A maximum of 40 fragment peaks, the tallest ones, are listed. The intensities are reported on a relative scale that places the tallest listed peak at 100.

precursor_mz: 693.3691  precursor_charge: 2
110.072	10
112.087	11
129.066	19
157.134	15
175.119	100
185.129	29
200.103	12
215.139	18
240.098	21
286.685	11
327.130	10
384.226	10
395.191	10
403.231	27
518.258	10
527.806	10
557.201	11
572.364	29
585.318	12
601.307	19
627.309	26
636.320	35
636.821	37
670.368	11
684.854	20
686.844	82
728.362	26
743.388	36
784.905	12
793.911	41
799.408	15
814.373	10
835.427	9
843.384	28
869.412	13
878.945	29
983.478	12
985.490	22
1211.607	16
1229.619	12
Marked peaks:
y1 +R	175.12
y4 +IQR	572.36
y9^2	601.31
y10^2 +A	636.82
b2 +LA	185.13
b4 +AQ	384.23
b7 +WED	814.37
b10 +IQR	1211.61
y5-17	670.37
y6-17	799.41
y7-17	985.49
a2	157.13
precursor-17^2	684.85
R-17 immonium	112.09
Sequence: LAAQWEDIQRR, 99%
Modified residues: none
Theoretical neutral mass: 1384.7211 Da
Explained intensity: 39%
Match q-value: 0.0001
Protein: Ribonuclease E (FRAAL1923, Q0RPG0)
Protein positions: 938-948
Observed mass: 1384.724 Da
Order not shown by the fragments: A3-Q4, W5-D7, I8-R10

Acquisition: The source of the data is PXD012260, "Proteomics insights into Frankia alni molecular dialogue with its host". This sample is of Frankia alni ACN14a origin. Sample conditions: strain: ACN14a. The protein sample was treated with trypsin for digestion. Data were collected on Q Exactive.